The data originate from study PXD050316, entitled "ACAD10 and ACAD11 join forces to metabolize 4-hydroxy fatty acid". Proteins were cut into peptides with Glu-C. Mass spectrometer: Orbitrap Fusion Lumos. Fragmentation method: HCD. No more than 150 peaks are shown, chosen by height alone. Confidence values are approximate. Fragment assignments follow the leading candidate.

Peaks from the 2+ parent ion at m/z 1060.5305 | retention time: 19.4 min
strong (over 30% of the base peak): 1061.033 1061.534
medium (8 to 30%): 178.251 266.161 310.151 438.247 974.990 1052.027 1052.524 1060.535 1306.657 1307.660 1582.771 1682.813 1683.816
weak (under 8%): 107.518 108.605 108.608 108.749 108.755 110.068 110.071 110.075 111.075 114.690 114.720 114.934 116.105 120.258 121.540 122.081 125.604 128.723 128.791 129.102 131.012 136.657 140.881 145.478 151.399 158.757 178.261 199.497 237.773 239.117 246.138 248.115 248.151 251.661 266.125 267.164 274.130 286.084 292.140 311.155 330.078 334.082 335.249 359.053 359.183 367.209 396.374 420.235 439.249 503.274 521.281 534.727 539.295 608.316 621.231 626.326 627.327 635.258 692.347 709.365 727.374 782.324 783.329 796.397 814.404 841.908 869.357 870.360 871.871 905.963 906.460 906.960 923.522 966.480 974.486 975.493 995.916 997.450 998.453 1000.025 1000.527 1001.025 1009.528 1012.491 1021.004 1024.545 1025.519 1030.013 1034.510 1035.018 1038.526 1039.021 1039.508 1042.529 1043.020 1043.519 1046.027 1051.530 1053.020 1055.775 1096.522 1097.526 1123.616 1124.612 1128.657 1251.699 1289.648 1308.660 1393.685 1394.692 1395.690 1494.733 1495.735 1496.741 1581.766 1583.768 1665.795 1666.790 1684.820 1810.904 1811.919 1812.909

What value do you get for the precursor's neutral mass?
Neutral mass = 2 × (m/z − 1.00728) = 2119.046 Da.

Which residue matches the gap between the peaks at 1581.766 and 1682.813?
They sit 101.047 apart, and that matches threonine (T) (residue mass 101.048).

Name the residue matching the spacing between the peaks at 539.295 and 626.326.
The peaks are 87.031 apart, matching serine (S) with residue mass 87.032.

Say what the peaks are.
parent^2 1060.535, y(15)+i 1683.816, parent-NH3^2 1052.027, parent-NH3^2+i 1052.524, y(11) 1306.657, y(11)+i 1307.660, y(15) 1682.813, b(4) 438.247, b(3) 310.151, y(14)+i 1582.771, internal HK 266.161, y(7) 869.357, y(15)+2i 1684.820, y(14) 1581.766, b(5) 539.295, immonium H 110.071, y(12)+i 1394.692, y(8) 997.450, y(13)+i 1495.735, y(12) 1393.685, y(8)+i 998.453, y(16)+i 1811.919, y(17)^2 974.486, y(11)+2i 1308.660, b(3)-H2O 292.140, b(8) 814.404, y(13) 1494.733, parent-NH3^2+2i 1053.020, y(7)+i 870.360, y(9) 1096.522, y(15)-NH3 1665.795, y(16) 1810.904, b(12) 1251.699, b(18)^2+i 1000.527, b(18)^2+2i 1001.025, y(12)+2i 1395.690, b(11)+i 1124.612, y(9)+i 1097.526, b(8)-H2O 796.397, parent-H2O^2 1051.530, b(11) 1123.616, internal THK 367.209, y(14)+2i 1583.768, b(7) 727.374, b(4)+i 439.249, b(18)^2 1000.025, b(6) 626.326, y(5) 635.258, b(5)-H2O 521.281, b(7)-H2O 709.365, y(16)+2i 1812.909, y(16)^2 905.963, y(13)+2i 1496.741, y(15)-NH3+i 1666.790, b(6)-H2O 608.316, b(3)+i 311.155, y(11)-NH3 1289.648, b(10) 1024.545, y(6) 782.324, internal HK+i 267.164, y(15)^2 841.908, y(6)+i 783.329, b(6)+i 627.327, b(4)-H2O 420.235, immonium H+i 111.075

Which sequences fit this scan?
ATHKTSTSPIVKSFNRNEC [high]

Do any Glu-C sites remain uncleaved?
1 missed: after E18.

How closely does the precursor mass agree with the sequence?
The computed m/z is 1060.5313; the error is therefore -0.7 ppm.